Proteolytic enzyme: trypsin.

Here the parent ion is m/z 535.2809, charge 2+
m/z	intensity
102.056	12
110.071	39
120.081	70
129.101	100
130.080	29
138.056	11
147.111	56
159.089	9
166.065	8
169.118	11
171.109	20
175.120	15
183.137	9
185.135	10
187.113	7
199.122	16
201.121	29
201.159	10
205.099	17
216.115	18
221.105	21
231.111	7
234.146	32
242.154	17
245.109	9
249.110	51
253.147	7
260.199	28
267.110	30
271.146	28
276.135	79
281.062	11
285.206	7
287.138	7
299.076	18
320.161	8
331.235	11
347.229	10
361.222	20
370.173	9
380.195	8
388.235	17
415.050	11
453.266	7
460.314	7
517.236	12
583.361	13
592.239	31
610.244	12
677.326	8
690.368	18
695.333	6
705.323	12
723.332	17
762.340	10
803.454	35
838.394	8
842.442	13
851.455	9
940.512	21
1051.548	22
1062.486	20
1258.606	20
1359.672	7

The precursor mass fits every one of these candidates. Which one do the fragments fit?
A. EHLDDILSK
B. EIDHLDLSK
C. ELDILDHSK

A = EHLDDILSK. Compare the matched b and y ions: 11 for A, 5 for B and 3 for C.

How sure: near certain
Peak labels:
147.111: y1
234.146: y2
347.229: y3
460.314: y4
690.368: y6
803.454: y7
940.512: y8
267.110: b2
380.195: b3
610.244: b5
723.332: b6
129.101: y1-H2O
592.239: b5-H2O
705.323: b6-H2O
102.056: a1
695.333: a6
110.071: imm. H